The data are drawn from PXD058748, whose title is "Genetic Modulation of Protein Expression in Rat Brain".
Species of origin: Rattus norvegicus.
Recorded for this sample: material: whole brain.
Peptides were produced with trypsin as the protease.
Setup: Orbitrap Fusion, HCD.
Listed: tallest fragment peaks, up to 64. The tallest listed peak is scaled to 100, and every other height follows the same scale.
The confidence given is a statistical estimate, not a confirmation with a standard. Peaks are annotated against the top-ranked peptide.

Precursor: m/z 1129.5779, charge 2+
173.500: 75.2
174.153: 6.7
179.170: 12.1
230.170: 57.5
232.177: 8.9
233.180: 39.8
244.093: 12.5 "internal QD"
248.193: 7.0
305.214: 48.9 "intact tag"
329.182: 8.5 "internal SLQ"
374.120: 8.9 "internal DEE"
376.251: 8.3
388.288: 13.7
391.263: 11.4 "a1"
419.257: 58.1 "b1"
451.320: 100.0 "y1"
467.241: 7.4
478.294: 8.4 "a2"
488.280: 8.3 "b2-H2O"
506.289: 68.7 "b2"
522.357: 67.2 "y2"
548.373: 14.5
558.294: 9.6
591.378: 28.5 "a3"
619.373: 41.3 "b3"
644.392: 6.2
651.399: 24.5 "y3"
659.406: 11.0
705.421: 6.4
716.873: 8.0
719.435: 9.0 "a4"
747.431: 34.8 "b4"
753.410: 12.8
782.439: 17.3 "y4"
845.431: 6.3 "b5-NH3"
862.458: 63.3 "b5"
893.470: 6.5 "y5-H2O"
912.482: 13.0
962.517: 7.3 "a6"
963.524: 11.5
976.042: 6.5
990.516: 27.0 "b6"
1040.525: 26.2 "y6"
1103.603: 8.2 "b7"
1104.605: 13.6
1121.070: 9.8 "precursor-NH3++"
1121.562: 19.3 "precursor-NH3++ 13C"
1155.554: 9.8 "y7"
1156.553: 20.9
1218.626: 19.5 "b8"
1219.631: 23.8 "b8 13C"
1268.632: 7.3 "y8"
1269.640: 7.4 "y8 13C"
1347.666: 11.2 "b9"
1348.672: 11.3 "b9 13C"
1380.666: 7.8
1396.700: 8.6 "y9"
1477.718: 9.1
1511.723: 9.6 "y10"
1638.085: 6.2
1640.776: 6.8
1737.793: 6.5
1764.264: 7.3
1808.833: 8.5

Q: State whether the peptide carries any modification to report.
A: Yes. On the peptide: a TMTpro tag on the N-terminus and a TMTpro tag on K14.

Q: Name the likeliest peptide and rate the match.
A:
1. (+304.21)-NSLQDQLDEEMEAK(+304.21) - 99%

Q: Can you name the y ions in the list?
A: y1, y2, y3, y4, y6, y7, y8, y9 and y10.